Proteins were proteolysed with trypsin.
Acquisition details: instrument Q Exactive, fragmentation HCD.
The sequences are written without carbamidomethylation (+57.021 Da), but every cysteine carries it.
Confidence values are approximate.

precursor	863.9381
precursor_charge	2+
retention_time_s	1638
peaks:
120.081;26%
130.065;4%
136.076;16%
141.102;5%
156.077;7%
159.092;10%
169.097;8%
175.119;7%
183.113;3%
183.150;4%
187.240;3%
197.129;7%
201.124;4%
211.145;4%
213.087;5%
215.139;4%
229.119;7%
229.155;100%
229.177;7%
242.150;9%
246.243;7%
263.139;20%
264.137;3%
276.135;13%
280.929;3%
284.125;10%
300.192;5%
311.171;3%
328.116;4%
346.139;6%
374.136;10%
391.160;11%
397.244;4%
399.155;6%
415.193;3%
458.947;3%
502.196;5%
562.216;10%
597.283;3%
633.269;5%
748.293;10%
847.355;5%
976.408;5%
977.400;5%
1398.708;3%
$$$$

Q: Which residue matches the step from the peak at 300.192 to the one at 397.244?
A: With a residue mass of 97.053, proline (P) matches the gap of 97.052.

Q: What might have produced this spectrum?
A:
1) DPDAYWVEIIQPAPL (0.99)

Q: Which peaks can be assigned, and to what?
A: {"229.155": "y2", "300.192": "y3", "397.244": "y4", "213.087": "b2", "328.116": "b3", "399.155": "b4", "562.216": "b5", "748.293": "b6", "847.355": "b7", "976.408": "b8", "211.145": "y2-H2O", "141.102": "internal PA-CO", "169.097": "internal PA", "201.124": "internal VE-CO", "229.119": "internal VE", "242.150": "internal IQ", "284.125": "internal PDA", "633.269": "internal PDAYW", "136.076": "imm. Y", "159.092": "imm. W"}